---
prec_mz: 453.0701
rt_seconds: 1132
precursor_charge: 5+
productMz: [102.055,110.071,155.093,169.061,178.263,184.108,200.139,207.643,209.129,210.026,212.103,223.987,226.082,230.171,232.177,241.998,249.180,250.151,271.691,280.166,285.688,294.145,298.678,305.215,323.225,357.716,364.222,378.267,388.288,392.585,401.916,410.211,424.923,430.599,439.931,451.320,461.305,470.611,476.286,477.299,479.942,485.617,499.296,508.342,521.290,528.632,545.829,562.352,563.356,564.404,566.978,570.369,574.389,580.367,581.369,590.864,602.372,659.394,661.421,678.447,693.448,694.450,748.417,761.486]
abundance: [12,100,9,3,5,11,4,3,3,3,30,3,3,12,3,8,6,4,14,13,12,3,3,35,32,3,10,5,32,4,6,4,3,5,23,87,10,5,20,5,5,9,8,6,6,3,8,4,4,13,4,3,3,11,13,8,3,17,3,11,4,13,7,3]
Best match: [TMTpro]-HK[TMTpro]TDLNHENLK[TMTpro] (prob. 0.99)
PTMs: a TMTpro tag on the N-terminus, a TMTpro tag on K2 and a TMTpro tag on K11 | Backbone bonds with an ion: 7 of 10 | Neutral mass: 2260.314 Da | Residues whose order the peaks leave open: H1-D4
Fragment ions: 102.055 (immonium E) | 110.071 (immonium H) | 305.215 (tag ion) | 364.222 (b4³⁺) | 401.916 (b5³⁺) | 439.931 (b6³⁺) | 451.320 (y1) | 485.617 (b7³⁺) | 521.290 (y6-NH3²⁺) | 528.632 (b8³⁺) | 545.829 (b4²⁺) | 564.404 (y2) | 602.372 (b5²⁺) | 659.394 (b6²⁺) | 661.421 (y3-NH3) | 678.447 (y3)

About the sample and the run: The sample originates from Mus musculus. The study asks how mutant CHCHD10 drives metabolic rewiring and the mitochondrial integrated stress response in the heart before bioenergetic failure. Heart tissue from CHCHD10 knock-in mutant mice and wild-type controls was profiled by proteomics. Conditions of this sample: material: heart. Protease for the digest: trypsin. Precursors were fragmented using HCD; instrument: Orbitrap Fusion Lumos.